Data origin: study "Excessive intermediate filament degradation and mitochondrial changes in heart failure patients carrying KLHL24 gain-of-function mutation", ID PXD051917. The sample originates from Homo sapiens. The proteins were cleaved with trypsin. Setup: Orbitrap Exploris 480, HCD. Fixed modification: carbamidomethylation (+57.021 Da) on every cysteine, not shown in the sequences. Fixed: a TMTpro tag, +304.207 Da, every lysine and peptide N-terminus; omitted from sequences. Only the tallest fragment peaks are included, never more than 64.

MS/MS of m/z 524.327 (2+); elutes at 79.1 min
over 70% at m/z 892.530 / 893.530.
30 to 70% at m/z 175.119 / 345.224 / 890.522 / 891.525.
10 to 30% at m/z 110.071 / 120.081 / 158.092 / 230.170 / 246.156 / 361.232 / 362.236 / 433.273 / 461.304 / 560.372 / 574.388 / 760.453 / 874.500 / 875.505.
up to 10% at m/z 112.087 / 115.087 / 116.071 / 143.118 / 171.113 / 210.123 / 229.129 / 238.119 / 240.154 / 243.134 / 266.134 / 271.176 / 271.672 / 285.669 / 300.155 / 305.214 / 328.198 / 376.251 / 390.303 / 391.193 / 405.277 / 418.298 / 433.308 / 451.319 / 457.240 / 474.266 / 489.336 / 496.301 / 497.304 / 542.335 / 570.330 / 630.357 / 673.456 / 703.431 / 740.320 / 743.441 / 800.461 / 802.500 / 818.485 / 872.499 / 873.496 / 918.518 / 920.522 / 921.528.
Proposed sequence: GVLEGIR, probability 0.90; alternatively GVLEGLR, probability 0.05
I/L variants: identical fragment masses.
PTMs: only the fixed ones; Elemental formula: C40[13C]7H83N11[15N]2O13; Monoisotopic mass: 1046.6409 Da; Explained intensity: 27%; Bonds covered: 6 of 6; Measured neutral mass: 1046.639 Da
Peak annotations for the leading candidate:
mz,ion
175.119,y(1)
345.224,y(3)
474.266,y(4)
362.236,b(1)
461.304,b(2)
574.388,b(3)
703.431,b(4)
760.453,b(5)
158.092,y(1)-NH3
271.176,y(2)-NH3
328.198,y(3)-NH3
457.240,y(4)-NH3
570.330,y(5)-NH3
285.669,y(5)-NH3++
433.308,a(2)
300.155,internal LEG
112.087,imm R-NH3
305.214,whole tag